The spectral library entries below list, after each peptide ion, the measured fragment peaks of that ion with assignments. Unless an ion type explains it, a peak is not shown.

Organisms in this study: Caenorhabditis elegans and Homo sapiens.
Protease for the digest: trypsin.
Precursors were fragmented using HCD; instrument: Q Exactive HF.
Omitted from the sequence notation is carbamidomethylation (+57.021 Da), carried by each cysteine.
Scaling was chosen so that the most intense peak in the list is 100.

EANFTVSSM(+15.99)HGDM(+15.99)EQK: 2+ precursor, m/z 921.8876
129.103(48%) <y1-H2O>
147.113(37%) <y1>
173.091(31%) <a2>
183.077(45%) <b2-H2O>
201.087(37%) <b2>
257.160(21%) <y2-H2O>
258.145(39%) <y2-NH3>
275.170(29%) <y2>
297.119(100%) <b3-H2O>
315.131(99%) <b3>
434.202(33%) <a4>
462.194(20%) <b4>
487.253(20%) <y4-CH4SO>
545.235(46%) <b5-H2O>
659.297(42%) <y6-CH4SO>
723.300(27%) <y6>
796.360(28%) <y7-CH4SO>
860.351(34%) <y7>
1030.430(31%) <y9-CH4SO>
1094.412(20%) <y9>
1117.456(91%) <y10-CH4SO>
1181.451(40%) <y10>
1216.516(49%) <y11-CH4SO>
1317.567(47%) <y12-CH4SO>
1381.578(26%) <y12>
Confidence: 99%

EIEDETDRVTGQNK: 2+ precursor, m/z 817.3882
129.102(52%) <y1-H2O>
130.087(14%) <y1-NH3>
147.113(32%) <y1>
215.139(100%) <a2>
225.123(18%) <b2-H2O>
243.133(28%) <b2>
244.129(14%) <y2-NH3>
245.076(11%) <int(ED)>
261.156(34%) <y2>
354.167(8%) <b3-H2O>
372.186(9%) <y3-NH3>
446.237(19%) <y4>
501.248(10%) <y9-NH3^2+>
547.286(14%) <y5>
574.289(17%) <y10^2+>
631.801(9%) <y11^2+>
696.325(22%) <y12^2+>
752.862(11%) <y13^2+>
802.458(11%) <y7>
808.382(55%) <precursor-H2O^2+>
988.417(9%) <b8>
1018.531(15%) <y9>
1147.569(10%) <y10>
1245.555(18%) <b11>
1262.600(18%) <y11>
1373.621(23%) <b12>
1391.638(28%) <y12>
Confidence: 99%